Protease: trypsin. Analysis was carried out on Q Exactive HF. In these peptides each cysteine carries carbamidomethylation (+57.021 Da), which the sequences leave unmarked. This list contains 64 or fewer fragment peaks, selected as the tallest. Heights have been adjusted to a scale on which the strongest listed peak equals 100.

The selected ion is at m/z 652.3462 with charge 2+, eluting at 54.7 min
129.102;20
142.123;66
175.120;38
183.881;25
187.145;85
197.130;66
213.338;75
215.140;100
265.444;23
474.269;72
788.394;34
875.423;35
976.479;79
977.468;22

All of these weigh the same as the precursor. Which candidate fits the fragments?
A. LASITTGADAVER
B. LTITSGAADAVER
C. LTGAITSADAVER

Chosen: B (LTITSGAADAVER). How many b and y ions match? 2 for A, 6 for B and 3 for C.

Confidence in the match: very high
Peaks accounted for: y1 at 175.12, a2 at 187.15, b2-H2O at 197.13, b2 at 215.14, y4 at 474.27, y8 at 788.39, y9 at 875.42, y10 at 976.48